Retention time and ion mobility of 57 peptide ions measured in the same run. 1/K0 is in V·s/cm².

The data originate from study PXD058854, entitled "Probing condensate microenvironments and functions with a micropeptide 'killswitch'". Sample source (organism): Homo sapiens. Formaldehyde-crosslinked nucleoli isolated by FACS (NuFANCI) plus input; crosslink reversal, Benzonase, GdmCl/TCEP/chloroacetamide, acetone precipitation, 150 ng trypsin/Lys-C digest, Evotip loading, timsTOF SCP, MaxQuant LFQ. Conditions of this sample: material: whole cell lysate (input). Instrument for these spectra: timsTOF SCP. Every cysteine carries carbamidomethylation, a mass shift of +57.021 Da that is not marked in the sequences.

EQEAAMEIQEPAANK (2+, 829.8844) RT 23.2 min; 1/K0 = 1.040
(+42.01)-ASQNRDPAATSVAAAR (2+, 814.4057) RT 17.6 min; 1/K0 = 1.053
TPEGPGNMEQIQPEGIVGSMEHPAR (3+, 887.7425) RT 40.2 min; 1/K0 = 1.096
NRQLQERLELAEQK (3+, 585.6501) RT 21.3 min; 1/K0 = 0.856
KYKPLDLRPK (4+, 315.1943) RT 16.2 min; 1/K0 = 0.659
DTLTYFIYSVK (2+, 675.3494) RT 50.1 min; 1/K0 = 0.974
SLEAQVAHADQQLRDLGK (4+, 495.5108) RT 36.5 min; 1/K0 = 0.792
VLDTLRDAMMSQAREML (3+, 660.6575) RT 51.8 min; 1/K0 = 0.841
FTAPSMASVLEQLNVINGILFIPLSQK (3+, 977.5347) RT 64.9 min; 1/K0 = 1.181
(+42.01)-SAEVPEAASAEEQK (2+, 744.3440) RT 22.7 min; 1/K0 = 1.009
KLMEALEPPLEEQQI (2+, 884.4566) RT 43.6 min; 1/K0 = 1.128
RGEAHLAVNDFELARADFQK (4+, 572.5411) RT 35.5 min; 1/K0 = 0.906
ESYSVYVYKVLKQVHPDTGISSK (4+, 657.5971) RT 43.2 min; 1/K0 = 0.948
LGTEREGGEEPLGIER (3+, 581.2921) RT 24.3 min; 1/K0 = 0.836
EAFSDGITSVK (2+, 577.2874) RT 27.3 min; 1/K0 = 0.923
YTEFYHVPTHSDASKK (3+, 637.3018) RT 18.6 min; 1/K0 = 0.871
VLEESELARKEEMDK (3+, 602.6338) RT 19.9 min; 1/K0 = 0.858
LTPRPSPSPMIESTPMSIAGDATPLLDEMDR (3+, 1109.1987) RT 54.9 min; 1/K0 = 1.137
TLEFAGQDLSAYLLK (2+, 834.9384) RT 54.2 min; 1/K0 = 1.088
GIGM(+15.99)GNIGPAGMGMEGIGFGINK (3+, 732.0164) RT 48.0 min; 1/K0 = 0.976
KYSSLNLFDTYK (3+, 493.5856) RT 36.9 min; 1/K0 = 0.754
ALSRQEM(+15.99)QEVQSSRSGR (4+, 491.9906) RT 14.9 min; 1/K0 = 0.788
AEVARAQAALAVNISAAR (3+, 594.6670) RT 31.7 min; 1/K0 = 0.918
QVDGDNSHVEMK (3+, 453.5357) RT 12.2 min; 1/K0 = 0.782
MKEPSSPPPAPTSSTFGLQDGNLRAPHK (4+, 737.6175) RT 29.6 min; 1/K0 = 0.998
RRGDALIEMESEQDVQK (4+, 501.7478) RT 24.1 min; 1/K0 = 0.810
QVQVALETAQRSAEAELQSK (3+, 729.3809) RT 36.6 min; 1/K0 = 0.990
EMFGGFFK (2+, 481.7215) RT 43.8 min; 1/K0 = 0.789
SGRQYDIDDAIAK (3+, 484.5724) RT 23.4 min; 1/K0 = 0.713
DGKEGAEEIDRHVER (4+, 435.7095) RT 13.5 min; 1/K0 = 0.743
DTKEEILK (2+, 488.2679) RT 15.9 min; 1/K0 = 0.844
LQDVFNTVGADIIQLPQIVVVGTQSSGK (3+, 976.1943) RT 63.0 min; 1/K0 = 1.168
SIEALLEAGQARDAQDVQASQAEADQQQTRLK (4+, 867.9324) RT 37.3 min; 1/K0 = 1.067
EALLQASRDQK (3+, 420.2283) RT 15.5 min; 1/K0 = 0.749
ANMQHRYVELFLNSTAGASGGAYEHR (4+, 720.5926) RT 37.2 min; 1/K0 = 0.977
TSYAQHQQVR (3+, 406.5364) RT 11.0 min; 1/K0 = 0.737
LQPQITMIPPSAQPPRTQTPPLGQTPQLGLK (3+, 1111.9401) RT 45.8 min; 1/K0 = 1.107
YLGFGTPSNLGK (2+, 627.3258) RT 36.1 min; 1/K0 = 0.950
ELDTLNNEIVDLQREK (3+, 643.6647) RT 38.8 min; 1/K0 = 0.901
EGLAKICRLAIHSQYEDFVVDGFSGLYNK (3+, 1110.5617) RT 59.2 min; 1/K0 = 1.200
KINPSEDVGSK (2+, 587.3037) RT 12.1 min; 1/K0 = 0.883
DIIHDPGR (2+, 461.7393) RT 16.3 min; 1/K0 = 0.828
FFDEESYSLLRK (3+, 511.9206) RT 37.0 min; 1/K0 = 0.803
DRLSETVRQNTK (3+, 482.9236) RT 13.8 min; 1/K0 = 0.767
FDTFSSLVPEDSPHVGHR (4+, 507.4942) RT 36.4 min; 1/K0 = 0.781
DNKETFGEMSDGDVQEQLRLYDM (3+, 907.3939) RT 46.7 min; 1/K0 = 0.988
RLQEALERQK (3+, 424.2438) RT 12.6 min; 1/K0 = 0.738
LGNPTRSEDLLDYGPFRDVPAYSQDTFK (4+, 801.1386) RT 47.1 min; 1/K0 = 0.996
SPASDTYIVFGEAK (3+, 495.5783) RT 36.9 min; 1/K0 = 0.798
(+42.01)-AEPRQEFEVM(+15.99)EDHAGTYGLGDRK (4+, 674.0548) RT 36.9 min; 1/K0 = 0.930
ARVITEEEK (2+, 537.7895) RT 11.5 min; 1/K0 = 0.890
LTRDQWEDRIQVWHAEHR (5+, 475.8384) RT 29.3 min; 1/K0 = 0.798
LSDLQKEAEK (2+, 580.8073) RT 23.6 min; 1/K0 = 0.896
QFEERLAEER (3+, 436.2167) RT 18.5 min; 1/K0 = 0.738
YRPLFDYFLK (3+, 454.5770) RT 48.4 min; 1/K0 = 0.754
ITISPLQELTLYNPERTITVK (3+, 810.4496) RT 54.2 min; 1/K0 = 1.019
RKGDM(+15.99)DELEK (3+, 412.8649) RT 12.0 min; 1/K0 = 0.726